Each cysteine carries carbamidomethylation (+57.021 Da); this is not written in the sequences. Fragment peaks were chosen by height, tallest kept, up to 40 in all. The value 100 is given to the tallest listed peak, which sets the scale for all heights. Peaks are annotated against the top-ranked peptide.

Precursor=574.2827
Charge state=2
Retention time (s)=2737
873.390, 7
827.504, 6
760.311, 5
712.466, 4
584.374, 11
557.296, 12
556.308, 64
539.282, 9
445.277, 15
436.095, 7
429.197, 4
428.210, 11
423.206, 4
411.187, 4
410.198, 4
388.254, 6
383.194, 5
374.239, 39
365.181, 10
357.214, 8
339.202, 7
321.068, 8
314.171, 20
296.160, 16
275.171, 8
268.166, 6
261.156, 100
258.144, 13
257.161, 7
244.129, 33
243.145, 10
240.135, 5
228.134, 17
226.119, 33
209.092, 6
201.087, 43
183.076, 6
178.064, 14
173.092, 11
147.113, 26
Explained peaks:
147.113: y1+ +K
275.171: y2+ +Q
388.254: y3+ +L
584.374: y5+ +PV
712.466: y6+ +K
827.504: y7+ +D
321.068: b2+ +CC
436.095: b3+ +D
760.311: b6+ +KPV
873.390: b7+ +L
257.161: y2-H2O+
258.144: y2-NH3+
Top candidate: CCDKPVLQK
ID confidence: 99%
PTMs: only the fixed ones | Formula: C47H82N14O15S2 | Precursor mass error: -1.5 ppm | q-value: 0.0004 | From protein: Albumin (Alb, P02770) | Position in protein: 302-310 | Species: Rattus norvegicus | Observed mass: 1146.551 Da | Stretches of unproven order: P5-V6

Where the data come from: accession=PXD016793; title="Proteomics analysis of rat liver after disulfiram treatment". Sample organism: Rattus norvegicus. The sample: strain: Sprague-Dawley; material: liver; treatment: none (standard diet alone); dose: 0 mg/kg body weight; medium: standard diet; time: 12 weeks. The protease used was trypsin. Instrument: Q Exactive, HCD.